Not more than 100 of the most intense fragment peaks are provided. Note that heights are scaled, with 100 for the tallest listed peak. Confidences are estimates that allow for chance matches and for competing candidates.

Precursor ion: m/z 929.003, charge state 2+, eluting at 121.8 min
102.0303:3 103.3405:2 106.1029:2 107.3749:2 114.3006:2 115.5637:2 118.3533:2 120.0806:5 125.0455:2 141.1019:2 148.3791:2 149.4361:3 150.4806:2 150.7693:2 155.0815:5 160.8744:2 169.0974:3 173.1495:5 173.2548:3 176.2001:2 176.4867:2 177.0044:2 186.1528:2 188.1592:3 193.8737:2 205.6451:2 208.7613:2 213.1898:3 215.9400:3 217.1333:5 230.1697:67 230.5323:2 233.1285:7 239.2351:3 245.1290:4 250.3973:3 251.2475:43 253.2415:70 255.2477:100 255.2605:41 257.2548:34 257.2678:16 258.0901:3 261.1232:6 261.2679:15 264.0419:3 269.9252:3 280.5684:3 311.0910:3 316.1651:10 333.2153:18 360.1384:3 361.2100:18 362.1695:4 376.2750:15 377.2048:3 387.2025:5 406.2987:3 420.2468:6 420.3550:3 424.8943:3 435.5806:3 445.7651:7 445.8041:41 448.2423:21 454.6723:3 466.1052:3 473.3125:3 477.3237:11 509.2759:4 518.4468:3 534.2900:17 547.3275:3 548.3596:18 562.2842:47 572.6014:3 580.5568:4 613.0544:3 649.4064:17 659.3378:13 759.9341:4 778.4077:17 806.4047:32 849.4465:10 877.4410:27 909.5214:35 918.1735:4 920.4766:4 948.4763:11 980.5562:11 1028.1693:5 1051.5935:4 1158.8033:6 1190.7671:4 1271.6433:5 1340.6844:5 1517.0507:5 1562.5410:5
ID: (+229.16)-MSNPFAAPYTATK(+229.16)
P(correct): 99%
Mods: a TMT 6/10/11-plex tag on the N-terminus and a TMT 6/10/11-plex tag on K13
Calculated monoisotopic mass: 1855.9908 Da
Intensity explained: 43%
Cleavages seen: 11 of 12
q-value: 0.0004
Precursor neutral mass: 1855.991 Da
Stretches of unproven order: P8-Y9
Marked peaks:
120.0806	imm. F
230.1697	cleaved tag
316.1651	internal PFA
333.2153	a1+
361.2100	b1+
362.1695	internal PYT
376.2750	y1+
387.2025	internal PFAA
420.2468	a2+
448.2423	b2+
477.3237	y2+
534.2900	a3+
548.3596	y3+
562.2842	b3+
649.4064	y4+
659.3378	b4+
778.4077	a5+
806.4047	b5+
849.4465	a6+
877.4410	b6+
909.5214	y6+
948.4763	b7+
980.5562	y7+
1051.5935	y8+

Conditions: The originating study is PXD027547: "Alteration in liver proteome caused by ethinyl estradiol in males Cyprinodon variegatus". In terms of species, the sample is from Cyprinodon variegatus. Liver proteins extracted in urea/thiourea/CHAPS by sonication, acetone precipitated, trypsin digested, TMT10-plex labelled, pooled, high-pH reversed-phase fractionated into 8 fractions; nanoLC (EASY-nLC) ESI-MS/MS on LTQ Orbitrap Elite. Experimental condition: run type: fraction series; material: liver; sex: male; TMT mix: 5 ethinyl estradiol 100 ng/L pools and 5 solvent control (DMSO) pools; time: 7 days exposure. The proteins had been digested by trypsin. Data acquired on LTQ Orbitrap Elite.